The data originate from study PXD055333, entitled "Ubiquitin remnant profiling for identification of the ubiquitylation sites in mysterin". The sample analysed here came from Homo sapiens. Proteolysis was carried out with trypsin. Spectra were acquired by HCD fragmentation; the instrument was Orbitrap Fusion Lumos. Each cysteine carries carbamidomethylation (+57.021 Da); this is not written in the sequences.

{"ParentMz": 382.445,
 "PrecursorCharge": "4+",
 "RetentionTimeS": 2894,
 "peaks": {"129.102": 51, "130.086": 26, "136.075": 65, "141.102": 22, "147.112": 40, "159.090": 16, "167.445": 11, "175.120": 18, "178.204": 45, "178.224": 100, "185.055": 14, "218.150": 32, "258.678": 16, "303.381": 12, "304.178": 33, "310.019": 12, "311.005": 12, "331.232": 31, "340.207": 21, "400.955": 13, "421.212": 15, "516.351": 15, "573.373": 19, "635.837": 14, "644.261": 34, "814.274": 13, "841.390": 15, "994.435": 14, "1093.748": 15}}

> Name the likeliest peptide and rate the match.
DDREQFYK[GG]IAK 0.99

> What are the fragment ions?
Y immonium = 136.075; y1-H2O = 129.102; y1 = 147.112; b5 = 644.261; y2 = 218.150; y3 = 331.232; y1-NH3 = 130.086; y4 = 573.373

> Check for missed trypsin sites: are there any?
1; cleavage was missed after R3.

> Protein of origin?
Ubiquitin-conjugating enzyme E2 G2 (UBE2G2, P60604), residues 146 to 156.

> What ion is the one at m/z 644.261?
The ion b5 accounts for m/z 644.261: the first 5 residues (DDREQ), charge 1+.

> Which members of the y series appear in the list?
y1, y2, y3 and y4.